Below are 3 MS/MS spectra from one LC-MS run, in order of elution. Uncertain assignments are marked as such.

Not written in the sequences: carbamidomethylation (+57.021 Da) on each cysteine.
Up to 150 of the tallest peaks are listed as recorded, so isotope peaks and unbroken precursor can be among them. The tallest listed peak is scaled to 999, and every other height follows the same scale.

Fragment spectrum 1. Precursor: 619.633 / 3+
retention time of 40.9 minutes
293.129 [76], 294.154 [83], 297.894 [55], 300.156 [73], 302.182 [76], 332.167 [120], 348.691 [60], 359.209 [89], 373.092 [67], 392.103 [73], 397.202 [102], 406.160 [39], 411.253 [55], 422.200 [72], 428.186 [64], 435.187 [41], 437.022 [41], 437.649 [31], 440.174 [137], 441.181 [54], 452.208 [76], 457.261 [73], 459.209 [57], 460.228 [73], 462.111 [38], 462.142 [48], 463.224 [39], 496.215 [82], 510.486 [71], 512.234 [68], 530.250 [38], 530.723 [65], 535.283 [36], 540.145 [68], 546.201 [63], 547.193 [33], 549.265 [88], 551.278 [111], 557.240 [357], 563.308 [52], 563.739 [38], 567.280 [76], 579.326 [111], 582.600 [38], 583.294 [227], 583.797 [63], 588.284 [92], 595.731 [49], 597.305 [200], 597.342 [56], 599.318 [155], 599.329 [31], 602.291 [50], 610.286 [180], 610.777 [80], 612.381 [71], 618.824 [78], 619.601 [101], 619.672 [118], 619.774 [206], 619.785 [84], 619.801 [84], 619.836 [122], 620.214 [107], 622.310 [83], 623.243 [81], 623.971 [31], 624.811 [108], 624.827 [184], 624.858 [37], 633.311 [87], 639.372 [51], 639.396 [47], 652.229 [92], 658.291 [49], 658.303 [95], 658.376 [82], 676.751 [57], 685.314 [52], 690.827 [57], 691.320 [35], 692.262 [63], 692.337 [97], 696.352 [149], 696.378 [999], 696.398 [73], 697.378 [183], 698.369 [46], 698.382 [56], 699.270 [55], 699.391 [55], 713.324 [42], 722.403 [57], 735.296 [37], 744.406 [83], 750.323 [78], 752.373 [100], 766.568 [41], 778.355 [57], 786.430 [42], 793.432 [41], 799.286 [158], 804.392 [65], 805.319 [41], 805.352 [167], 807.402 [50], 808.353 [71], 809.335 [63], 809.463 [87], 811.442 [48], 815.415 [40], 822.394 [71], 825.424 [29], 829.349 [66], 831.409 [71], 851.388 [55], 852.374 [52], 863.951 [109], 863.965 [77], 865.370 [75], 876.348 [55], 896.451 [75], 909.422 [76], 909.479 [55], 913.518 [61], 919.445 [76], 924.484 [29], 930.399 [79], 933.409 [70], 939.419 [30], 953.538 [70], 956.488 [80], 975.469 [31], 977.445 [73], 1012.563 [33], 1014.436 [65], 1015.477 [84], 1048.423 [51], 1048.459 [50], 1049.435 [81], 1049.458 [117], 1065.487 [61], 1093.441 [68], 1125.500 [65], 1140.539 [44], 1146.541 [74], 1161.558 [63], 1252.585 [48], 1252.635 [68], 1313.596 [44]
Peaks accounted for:
411.25,y3+
599.32,y5+
696.38,y6+
348.69,y6++
809.46,y7+
924.48,y8+
397.20,b4+
557.24,b5+
658.29,b6+
805.35,b7+
933.41,b8+
1048.42,b9+
300.16,int GEI
697.38,y6+ isotope
698.38,y6+ 2nd isotope
Best match: PGEICTFQDIPSTHVR
Certainty: confident
Modifications: only the fixed ones

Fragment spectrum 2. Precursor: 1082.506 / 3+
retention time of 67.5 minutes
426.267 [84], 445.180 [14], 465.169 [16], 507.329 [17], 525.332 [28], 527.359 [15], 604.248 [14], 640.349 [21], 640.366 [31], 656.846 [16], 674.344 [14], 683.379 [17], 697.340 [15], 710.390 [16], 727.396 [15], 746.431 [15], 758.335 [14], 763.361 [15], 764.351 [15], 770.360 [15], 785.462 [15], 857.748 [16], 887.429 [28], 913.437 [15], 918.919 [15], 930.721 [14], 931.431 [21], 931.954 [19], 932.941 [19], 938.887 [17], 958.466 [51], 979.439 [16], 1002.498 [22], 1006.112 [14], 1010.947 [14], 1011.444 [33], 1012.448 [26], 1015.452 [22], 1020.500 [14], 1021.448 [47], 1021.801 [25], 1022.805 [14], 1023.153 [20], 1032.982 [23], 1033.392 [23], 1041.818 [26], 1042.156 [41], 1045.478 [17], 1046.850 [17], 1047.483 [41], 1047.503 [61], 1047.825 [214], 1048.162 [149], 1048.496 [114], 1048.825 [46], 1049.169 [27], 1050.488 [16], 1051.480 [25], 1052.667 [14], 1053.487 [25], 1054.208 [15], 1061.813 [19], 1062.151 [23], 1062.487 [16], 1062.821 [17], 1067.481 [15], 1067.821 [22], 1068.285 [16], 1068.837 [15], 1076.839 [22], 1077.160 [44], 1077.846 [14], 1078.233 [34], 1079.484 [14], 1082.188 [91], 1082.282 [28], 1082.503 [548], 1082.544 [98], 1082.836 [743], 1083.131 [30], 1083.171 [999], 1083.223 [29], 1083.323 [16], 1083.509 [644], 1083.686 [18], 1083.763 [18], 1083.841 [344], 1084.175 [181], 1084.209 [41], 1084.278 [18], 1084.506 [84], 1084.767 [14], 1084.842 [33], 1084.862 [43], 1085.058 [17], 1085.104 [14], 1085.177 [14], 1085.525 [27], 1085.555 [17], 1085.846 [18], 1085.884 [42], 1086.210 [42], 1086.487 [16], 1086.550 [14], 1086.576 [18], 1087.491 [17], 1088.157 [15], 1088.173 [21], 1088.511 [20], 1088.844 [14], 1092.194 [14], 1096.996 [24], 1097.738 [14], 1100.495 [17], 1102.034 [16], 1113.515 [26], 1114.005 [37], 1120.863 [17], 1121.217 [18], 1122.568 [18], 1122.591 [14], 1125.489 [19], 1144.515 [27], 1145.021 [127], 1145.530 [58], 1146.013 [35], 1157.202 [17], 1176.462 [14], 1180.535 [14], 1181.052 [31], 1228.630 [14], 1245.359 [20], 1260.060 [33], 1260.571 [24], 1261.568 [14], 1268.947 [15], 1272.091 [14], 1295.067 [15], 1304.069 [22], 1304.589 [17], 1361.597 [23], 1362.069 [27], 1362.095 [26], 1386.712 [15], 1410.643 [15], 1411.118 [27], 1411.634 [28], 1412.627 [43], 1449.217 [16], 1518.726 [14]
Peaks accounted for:
785.46,y7+
674.34,y12++
1010.95,y17++
1067.48,y18++
1144.52,y20++
1260.06,y22++
1410.64,y25++
426.27,b5+
525.33,b6+
640.37,b7+
727.40,b8+
887.43,b9+
958.47,b10+
1295.07,b24++
640.35,y6-NH3+
1087.49,y19-NH3++
507.33,b6-H2O+
1076.84,parent-NH3+++
1082.50,parent+++
1011.44,y17++ isotope
1082.84,parent+++ isotope
1083.17,parent+++ 2nd isotope
1083.51,parent+++ 3rd isotope
1260.57,y22++ isotope
Best match: ALGALVDSCAPGLCPDWDSW[+15.9949]DASKPVTNAR
Certainty: unlikely
Lower-ranked matches: ALGALVDSCAPGLCPDW[+15.9949]DSWDASKPVTNAR (unlikely); ALGALVDSCAPGLCP[+15.9949]DWDSWDASKPVTNAR (unlikely)

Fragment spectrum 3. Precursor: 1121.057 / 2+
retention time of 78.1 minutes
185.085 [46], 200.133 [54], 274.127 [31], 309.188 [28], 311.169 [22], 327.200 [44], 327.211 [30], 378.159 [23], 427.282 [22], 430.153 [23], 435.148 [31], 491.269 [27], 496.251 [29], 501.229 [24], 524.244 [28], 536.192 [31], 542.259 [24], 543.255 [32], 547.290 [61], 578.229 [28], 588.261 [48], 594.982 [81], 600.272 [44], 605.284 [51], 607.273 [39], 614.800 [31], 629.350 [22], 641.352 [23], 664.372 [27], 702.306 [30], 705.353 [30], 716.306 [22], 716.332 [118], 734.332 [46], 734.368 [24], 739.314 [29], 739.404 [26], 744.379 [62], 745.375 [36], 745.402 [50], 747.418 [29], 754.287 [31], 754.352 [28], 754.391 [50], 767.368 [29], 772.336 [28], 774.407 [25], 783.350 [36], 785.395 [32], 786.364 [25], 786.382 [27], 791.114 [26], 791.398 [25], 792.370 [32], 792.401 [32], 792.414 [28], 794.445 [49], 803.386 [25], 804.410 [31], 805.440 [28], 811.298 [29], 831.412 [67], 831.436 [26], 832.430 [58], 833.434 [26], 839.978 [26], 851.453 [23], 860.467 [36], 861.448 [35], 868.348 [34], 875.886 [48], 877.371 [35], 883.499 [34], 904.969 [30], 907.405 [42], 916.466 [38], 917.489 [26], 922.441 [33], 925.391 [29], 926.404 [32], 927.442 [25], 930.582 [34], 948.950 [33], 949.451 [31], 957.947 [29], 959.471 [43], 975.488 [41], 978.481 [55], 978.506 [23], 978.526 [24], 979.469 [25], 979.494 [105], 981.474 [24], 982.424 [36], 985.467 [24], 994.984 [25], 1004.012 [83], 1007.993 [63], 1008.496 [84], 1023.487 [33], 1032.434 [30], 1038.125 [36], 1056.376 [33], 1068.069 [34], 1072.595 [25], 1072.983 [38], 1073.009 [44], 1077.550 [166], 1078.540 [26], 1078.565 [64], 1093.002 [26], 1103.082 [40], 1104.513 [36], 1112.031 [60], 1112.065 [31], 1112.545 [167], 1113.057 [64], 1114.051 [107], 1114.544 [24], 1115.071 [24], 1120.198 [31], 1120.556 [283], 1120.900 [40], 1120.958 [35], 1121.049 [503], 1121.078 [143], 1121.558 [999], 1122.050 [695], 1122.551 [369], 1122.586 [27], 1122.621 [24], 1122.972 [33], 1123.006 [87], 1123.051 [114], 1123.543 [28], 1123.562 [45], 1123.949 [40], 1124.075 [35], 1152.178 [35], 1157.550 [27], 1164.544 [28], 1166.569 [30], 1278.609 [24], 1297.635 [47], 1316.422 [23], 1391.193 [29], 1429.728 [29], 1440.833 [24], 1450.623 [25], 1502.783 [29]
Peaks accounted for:
744.38,y6+
831.41,y7+
978.48,y8+
1077.55,y9+
754.39,y13++
957.95,y16++
327.20,b3+
605.28,b5+
734.33,b6+
1164.54,b10+
948.95,y16-H2O++
309.19,b3-H2O+
588.26,b5-NH3+
716.31,b6-H2O+
1112.03,parent-H2O++
1112.55,parent-NH3++
1121.05,parent++
949.45,y16-H2O++ isotope
1121.56,parent++ isotope
1122.05,parent++ 2nd isotope
1122.55,parent++ 3rd isotope
Best match: QVVYDEGPLYVFSPTEELR
Certainty: possible

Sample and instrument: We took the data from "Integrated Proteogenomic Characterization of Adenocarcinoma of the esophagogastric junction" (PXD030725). The specimen is from Homo sapiens. The sample: material: esophagogastric junction tissue. Enzyme: trypsin. The data come from autoflex.